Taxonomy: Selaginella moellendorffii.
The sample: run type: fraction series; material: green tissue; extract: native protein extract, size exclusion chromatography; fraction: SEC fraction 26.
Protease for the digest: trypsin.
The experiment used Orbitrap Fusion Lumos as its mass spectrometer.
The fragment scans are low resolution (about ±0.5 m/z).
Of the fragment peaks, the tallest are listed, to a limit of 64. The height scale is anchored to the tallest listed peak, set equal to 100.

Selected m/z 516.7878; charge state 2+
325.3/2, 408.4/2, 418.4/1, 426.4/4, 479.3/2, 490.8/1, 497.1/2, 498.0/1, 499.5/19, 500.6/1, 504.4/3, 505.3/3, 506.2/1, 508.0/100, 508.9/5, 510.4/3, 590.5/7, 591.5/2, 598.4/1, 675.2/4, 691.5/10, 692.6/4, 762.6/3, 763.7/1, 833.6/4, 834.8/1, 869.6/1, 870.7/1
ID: QAAATATSLAK (prob. 0.99)
Modifications: none; Calculated monoisotopic mass: 1031.5611 Da; Explained intensity: 72%; Backbone bonds with an ion: 5 of 10; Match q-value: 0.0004; Neutral mass: 1031.561 Da
Assignments:
325.3,b(4)-NH3
418.4,y(4)
426.4,b(5)-NH3
508.0,parent-H2O^2
590.5,y(6)
591.5,y(6) isotope
691.5,y(7)
692.6,y(7) isotope
762.6,y(8)
763.7,y(8) isotope
833.6,y(9)
834.8,y(9) isotope